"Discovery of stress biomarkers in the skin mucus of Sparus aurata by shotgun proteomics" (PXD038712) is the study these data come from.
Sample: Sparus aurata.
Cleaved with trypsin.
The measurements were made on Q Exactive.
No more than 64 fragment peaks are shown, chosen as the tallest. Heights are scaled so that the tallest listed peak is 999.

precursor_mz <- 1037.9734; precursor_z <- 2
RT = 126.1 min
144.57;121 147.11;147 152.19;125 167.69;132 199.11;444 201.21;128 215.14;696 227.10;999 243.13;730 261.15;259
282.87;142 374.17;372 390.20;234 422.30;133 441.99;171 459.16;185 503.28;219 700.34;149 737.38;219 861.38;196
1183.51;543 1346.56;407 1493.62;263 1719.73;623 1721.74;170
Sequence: ELIPEFYGNDC(+57.02)SFLENK [confident, 99%]
Modifications: carbamidomethylation on C11
Chemical formula: C93H135N21O31S
Monoisotopic mass: 2073.9354 Da
Share of listed intensity explained: 79%
Backbone bonds with an ion: 10 of 16
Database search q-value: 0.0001
Protein match: Neutral sphingomyelinase activation associated factor (NSMAF, A0A671UKN2)
Order not shown by the fragments: E1-L2, P4-E5, G8-C11, S12-F13
Peak labels: 147.11 y(1); 199.11 internal-PE-28; 215.14 a(2); 227.10 internal-PE; 243.13 b(2); 261.15 y(2); 374.17 internal-PEF; 390.20 y(3); 503.28 y(4); 737.38 y(6); 1183.51 y(10); 1346.56 y(11); 1493.62 y(12); 1719.73 y(14)